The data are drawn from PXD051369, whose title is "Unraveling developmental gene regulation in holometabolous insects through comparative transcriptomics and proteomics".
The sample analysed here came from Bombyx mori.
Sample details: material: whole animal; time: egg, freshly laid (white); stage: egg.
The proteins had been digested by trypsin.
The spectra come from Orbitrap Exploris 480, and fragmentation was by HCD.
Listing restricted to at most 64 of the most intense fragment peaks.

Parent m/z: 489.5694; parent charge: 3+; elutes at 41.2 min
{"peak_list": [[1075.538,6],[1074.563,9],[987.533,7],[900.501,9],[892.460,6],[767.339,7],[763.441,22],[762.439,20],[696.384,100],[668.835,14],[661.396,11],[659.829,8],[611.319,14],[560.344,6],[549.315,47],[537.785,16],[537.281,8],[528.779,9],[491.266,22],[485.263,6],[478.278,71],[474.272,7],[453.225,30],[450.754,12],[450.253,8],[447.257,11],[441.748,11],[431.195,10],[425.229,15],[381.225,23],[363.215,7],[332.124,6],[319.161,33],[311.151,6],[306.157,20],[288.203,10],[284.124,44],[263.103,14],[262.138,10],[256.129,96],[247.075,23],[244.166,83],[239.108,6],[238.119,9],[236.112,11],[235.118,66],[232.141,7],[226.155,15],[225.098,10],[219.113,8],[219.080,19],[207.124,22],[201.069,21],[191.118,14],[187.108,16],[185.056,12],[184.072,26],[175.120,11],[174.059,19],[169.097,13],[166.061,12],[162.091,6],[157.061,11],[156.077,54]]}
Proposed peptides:
#1 MDFSSHTTLKGDK	0.90
PTMs: none
Formula: C62H99N17O22S
Calculated monoisotopic mass: 1465.6871 Da
Precursor error: -0.5 ppm
Share of listed intensity explained: 13%
Cleavages seen: 9 of 12
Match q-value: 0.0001
Protein: Ferritin (732949, Q1HQ02)
Location: 116-128
Organism: Bombyx mori
Annotation: 262.138 y2; 319.161 y3; 447.257 y4; 560.344 y5; 661.396 y6; 762.439 y7; 450.253 y8^2; 537.281 y10^2; 247.075 b2; 485.263 y9-NH3^2; 528.779 y10-NH3^2; 659.829 y12-NH3^2; 219.080 a2